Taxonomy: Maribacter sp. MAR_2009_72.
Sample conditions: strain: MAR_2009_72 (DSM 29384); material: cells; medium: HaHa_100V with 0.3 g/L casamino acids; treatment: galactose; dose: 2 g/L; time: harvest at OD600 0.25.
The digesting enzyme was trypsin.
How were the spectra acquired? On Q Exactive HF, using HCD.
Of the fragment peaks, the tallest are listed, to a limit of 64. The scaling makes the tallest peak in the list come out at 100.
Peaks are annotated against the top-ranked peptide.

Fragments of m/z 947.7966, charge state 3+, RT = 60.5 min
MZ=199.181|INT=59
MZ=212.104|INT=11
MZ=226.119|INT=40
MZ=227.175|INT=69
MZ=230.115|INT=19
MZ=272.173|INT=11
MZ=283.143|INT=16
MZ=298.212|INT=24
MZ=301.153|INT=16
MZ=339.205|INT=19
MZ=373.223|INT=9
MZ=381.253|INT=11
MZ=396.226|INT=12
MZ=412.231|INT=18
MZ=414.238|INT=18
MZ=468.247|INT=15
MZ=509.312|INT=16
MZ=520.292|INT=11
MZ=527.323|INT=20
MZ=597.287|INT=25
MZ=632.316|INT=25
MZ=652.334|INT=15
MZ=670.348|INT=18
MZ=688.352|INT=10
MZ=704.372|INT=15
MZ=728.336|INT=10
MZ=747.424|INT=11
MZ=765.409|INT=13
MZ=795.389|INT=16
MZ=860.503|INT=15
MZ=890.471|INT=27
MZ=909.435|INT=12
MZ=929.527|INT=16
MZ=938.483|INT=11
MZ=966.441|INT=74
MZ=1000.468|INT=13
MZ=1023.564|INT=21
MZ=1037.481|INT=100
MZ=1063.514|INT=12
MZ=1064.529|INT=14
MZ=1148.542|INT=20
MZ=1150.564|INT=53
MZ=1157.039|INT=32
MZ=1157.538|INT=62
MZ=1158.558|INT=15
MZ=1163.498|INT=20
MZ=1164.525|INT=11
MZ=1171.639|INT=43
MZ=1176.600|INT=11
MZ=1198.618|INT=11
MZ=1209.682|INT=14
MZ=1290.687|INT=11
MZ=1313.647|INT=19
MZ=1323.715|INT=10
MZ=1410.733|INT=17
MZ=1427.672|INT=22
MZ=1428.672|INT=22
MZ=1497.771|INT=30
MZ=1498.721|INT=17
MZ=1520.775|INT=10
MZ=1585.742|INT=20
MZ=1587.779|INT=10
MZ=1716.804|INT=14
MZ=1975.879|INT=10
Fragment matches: 412.231 = y4; 632.316 = y6 +GY; 966.441 = y9 +GNY; 1037.481 = y10 +A; 1150.564 = y11 +L; 1427.672 = y13 +NY; 1498.721 = y14 +A; 1585.742 = y15 +S; 227.175 = b2 +LL; 298.212 = b3 +A; 199.181 = a2; 339.205 = internal PQI; 468.247 = internal PQIE; 597.287 = internal PQIEE; 1428.672 = y13 M+1
Suggested sequence: LLASQPQIEEM[Oxidation]SANYLAGNYGYGHAK
ID confidence: 90%
Elemental formula: C125H189N33O41S; Backbone bonds with an ion: 10 of 25; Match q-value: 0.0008; Residues the ladder does not order: S4-M11, N14-Y15, G18-Y20, G21-Y22, G23-K26